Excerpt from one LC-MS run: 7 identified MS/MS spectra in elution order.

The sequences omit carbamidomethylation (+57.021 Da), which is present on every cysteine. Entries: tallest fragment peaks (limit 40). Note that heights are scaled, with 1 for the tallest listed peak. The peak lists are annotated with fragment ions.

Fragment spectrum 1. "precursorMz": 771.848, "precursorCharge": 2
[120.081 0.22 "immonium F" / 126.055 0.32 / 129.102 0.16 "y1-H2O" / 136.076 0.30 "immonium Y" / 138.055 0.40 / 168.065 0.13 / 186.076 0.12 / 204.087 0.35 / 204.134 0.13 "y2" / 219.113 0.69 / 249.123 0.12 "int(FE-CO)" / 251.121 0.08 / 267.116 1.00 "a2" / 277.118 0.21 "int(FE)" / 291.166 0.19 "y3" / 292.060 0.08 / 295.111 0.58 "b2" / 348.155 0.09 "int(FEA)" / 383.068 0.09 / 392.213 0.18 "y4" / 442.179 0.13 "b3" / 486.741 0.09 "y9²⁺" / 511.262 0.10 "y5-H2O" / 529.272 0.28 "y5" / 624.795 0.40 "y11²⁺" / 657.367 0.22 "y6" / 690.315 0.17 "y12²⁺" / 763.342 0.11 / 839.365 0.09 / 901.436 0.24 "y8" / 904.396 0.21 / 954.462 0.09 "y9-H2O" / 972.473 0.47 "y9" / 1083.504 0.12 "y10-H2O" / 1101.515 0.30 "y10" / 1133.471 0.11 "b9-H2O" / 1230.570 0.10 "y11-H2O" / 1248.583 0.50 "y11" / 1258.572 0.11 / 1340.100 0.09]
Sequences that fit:
1. YMFEAEDKHTSGK | secure
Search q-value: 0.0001 | Protein match: Titin (TTN, Q8WZ42) | Location: 12836-12848

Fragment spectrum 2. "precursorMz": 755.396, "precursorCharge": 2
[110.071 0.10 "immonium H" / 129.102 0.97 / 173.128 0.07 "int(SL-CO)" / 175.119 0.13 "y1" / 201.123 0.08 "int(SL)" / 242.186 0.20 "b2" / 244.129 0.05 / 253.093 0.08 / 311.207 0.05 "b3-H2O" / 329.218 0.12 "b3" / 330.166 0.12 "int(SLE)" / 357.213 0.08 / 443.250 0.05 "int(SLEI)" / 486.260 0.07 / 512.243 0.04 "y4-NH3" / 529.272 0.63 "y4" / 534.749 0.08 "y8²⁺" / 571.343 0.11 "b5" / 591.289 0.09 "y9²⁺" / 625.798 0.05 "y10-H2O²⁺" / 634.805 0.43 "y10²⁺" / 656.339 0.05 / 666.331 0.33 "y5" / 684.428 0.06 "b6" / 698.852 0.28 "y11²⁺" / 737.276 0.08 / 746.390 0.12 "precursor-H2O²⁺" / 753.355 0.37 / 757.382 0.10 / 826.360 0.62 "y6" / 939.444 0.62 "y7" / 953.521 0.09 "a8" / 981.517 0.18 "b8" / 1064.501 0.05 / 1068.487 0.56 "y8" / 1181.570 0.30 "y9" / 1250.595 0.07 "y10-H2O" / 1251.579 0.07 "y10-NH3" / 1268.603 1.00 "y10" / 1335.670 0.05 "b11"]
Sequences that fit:
1. LKSLEICHPQER | secure
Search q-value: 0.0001 | Protein match: Acyl-coenzyme A thioesterase 9, mitochondrial (ACOT9, Q9Y305) | Location: 293-304

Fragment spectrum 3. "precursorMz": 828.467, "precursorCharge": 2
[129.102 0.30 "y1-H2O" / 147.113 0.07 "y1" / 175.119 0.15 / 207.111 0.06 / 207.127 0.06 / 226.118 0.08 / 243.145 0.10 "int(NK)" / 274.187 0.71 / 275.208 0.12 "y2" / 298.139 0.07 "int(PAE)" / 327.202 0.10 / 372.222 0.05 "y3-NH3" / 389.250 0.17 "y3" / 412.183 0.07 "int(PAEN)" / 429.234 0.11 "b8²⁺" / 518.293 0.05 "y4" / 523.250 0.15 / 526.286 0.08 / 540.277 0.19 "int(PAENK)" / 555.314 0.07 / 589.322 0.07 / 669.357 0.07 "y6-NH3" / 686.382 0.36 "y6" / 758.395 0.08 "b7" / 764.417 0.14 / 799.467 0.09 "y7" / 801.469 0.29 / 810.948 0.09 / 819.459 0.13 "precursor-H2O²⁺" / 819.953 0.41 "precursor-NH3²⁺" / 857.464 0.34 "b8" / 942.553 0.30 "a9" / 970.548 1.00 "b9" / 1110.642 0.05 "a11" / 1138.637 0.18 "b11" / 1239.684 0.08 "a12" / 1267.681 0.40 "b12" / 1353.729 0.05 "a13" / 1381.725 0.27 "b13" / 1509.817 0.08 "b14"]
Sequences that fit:
1. RAGVTCIVLPAENKK | secure
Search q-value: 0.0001 | Protein match: Lon protease homolog, mitochondrial (LONP1, P36776) | Location: 904-918

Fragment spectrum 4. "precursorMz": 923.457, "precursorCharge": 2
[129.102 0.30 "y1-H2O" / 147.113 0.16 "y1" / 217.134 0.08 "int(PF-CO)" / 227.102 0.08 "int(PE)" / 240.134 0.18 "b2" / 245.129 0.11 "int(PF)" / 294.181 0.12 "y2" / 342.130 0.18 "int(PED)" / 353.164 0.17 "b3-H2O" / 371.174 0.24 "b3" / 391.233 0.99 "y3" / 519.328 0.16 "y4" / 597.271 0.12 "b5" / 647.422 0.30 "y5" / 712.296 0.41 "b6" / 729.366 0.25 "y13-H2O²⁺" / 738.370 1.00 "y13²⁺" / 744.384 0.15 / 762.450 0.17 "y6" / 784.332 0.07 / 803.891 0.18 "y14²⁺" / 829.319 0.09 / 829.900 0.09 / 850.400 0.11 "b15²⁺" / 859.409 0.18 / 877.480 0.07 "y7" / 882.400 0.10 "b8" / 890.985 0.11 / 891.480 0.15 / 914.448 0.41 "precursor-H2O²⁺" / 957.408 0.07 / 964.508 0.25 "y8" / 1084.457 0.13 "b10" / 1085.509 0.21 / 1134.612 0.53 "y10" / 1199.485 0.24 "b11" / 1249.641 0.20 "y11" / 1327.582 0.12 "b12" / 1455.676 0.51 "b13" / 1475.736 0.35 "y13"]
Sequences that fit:
1. [-17.0265]-QKMPEDGLSDDKKPFK | secure
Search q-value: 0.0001 | Protein match: Caldesmon (CALD1, Q05682) | Location: 620-635

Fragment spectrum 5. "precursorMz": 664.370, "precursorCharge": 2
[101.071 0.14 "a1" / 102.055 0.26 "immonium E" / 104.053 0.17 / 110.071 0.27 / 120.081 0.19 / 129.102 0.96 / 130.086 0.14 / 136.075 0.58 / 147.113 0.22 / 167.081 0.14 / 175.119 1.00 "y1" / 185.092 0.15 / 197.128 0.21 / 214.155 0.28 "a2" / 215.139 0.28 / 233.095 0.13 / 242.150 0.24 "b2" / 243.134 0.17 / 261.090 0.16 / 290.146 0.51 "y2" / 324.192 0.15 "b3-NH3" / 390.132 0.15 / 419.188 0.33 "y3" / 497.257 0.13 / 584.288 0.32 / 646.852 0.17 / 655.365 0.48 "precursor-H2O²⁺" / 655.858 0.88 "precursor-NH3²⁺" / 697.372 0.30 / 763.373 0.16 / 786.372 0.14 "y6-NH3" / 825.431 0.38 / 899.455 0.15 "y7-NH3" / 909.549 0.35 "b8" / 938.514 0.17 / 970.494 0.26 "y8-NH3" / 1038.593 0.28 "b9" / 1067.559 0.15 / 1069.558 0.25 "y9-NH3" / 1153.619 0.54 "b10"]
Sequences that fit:
1. QLVALLRDEDR | probable
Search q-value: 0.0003 | Protein match: Epsin-1 (EPN1, Q9Y6I3) | Location: 129-139

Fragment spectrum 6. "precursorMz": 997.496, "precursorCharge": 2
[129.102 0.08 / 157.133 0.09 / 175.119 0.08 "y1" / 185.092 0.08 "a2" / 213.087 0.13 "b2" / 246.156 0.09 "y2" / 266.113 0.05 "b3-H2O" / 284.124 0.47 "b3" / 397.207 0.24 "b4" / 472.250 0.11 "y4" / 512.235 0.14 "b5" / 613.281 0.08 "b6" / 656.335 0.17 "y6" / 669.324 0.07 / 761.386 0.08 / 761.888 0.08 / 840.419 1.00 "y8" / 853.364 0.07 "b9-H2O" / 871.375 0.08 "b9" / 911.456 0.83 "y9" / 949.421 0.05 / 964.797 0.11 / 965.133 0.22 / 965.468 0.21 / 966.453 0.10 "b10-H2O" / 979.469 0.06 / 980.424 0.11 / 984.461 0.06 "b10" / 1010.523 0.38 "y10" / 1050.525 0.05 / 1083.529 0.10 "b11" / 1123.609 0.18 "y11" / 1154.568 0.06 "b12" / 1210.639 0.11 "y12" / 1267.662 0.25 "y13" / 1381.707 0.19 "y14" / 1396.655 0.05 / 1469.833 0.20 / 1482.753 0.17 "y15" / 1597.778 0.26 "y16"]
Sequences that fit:
1. DPALDTNGSLVAPSPSPEAR | secure
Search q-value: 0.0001 | Protein match: LIM domain-binding protein 3 (LDB3, O75112) | Location: 108-127

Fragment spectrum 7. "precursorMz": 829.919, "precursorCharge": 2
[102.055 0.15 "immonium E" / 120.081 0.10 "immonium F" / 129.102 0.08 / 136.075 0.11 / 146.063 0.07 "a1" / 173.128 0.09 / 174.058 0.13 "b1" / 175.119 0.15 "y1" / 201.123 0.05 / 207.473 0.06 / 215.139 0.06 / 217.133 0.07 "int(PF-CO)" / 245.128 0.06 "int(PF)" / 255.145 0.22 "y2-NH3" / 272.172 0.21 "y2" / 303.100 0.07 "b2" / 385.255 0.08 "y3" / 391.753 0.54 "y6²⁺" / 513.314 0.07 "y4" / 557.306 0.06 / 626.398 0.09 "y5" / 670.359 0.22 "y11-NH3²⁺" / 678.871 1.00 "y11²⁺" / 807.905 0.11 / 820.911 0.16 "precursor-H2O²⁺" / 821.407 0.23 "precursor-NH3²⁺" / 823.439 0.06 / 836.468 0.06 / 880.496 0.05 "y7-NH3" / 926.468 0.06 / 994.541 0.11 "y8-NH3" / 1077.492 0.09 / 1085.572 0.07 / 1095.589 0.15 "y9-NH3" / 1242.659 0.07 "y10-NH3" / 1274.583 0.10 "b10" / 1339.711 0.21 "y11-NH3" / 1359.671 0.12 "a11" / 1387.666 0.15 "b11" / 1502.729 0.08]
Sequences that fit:
1. [+42.0106]-MEPFTNDRLQLPR | secure
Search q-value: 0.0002 | Protein match: Leucyl-cystinyl aminopeptidase (LNPEP, Q9UIQ6) | Location: 1-13

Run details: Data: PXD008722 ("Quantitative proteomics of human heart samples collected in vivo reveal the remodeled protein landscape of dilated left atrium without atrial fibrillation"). Species of origin: Homo sapiens. Deep label-free proteomics of cardiac biopsies taken during mitral valve surgery from patients with mitral valve regurgitation and dilated left atrium but no atrial fibrillation, comparing right atrium, left atrium and left ventricle. These runs cover only right atrial biopsies from three individuals, each pre-fractionated into 12 high-pH fractions. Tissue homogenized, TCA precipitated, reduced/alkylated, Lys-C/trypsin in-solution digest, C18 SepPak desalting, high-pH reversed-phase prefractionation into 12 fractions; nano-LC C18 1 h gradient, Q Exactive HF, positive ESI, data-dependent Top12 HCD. Recorded for this sample: material: right atrium biopsy; clinical group: mitral valve regurgitation; fraction: 10. Proteolysis: trypsin. For these spectra the fragmentation method was HCD.